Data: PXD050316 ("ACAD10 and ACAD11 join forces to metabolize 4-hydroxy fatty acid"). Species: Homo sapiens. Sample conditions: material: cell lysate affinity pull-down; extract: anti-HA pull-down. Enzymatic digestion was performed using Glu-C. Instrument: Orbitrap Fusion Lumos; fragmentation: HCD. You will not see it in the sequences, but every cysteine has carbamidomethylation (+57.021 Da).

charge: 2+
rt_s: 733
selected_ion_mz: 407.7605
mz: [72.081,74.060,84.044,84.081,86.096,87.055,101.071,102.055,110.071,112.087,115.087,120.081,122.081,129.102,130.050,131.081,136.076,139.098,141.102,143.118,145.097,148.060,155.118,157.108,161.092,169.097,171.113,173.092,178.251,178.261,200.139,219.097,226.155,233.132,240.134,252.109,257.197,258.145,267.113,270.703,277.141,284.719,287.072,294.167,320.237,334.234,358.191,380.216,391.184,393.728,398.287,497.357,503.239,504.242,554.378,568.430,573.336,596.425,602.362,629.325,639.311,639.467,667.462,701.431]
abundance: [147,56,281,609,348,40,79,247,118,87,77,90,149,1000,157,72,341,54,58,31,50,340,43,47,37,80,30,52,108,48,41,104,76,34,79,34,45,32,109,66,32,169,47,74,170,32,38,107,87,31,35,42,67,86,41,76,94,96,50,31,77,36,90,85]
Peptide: LKRVVAE 0.99
Monoisotopic mass: 813.5072 Da
Error: -1.0 ppm
Matched intensity: 40%
Bond coverage: 6 of 6
Protein match: Putative RNA-binding protein Luc7-like 2 (LUC7L2, Q9Y383)
Position in protein: 228-234
Interpreted peaks:
72.08	V immonium
84.04	E-H2O immonium
84.08	K-NH3 immonium
86.10	L/I immonium
102.06	E immonium
112.09	R-NH3 immonium
130.05	y1-H2O
148.06	y1
219.10	y2
334.23	b6++
398.29	b3
497.36	b4
568.43	a5
573.34	y5
596.43	b5
639.47	a6
667.46	b6
701.43	y6